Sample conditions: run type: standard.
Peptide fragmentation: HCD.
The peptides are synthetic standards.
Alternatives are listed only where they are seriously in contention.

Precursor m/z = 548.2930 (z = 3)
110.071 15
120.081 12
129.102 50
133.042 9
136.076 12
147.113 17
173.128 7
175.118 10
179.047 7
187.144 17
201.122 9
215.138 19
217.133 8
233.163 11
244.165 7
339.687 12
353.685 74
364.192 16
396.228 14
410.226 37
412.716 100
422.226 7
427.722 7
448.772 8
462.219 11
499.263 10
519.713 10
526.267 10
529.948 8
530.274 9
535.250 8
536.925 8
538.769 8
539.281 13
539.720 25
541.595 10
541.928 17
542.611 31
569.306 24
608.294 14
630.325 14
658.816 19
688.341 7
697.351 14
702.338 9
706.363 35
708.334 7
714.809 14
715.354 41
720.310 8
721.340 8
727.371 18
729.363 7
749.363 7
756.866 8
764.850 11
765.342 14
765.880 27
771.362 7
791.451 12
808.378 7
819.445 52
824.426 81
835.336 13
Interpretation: RSPLDHLPPPANSNK
Estimated probability: 90%
Mods: none; Chemical formula: C71H115N23O22; Error: -0.9 ppm; Intensity explained: 51%; Bond coverage: 6 of 14; Residues the ladder does not order: R1-D5, P10-N14
Assignments:
110.07,imm. H
129.10,y1-H2O
147.11,y1
353.69,b6 2+
364.19,y7 2+
410.23,b7 2+
412.72,y8 2+
542.61,precursor-NH3 3+
569.31,b5
630.33,y6
688.34,b6-H2O
706.36,b6
727.37,y7
791.45,a7
819.45,b7
824.43,y8